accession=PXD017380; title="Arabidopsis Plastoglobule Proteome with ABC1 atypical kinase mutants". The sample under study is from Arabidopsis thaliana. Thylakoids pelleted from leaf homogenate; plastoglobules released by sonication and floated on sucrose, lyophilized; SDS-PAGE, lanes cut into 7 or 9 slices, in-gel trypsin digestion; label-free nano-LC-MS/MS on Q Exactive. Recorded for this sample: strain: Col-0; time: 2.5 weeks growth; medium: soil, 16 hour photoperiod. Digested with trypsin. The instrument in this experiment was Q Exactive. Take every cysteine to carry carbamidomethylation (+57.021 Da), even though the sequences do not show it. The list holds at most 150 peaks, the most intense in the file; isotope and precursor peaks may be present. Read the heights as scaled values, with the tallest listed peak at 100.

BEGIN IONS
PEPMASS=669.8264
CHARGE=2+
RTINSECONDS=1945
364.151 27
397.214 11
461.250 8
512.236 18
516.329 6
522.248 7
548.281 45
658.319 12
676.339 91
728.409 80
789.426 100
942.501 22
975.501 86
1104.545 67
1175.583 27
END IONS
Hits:
  YAEWLQSNTAR, probability 99%
PTMs: none
Molecular formula: C59H87N17O19
Mass error: +1.4 ppm
Intensity explained: 74%
Backbone bonds with an ion: 7 of 10
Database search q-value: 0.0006
Fragment matches: {"364.151": "b3", "461.250": "y4", "548.281": "y5", "676.339": "y6", "789.426": "y7", "975.501": "y8", "1104.545": "y9", "1175.583": "y10"}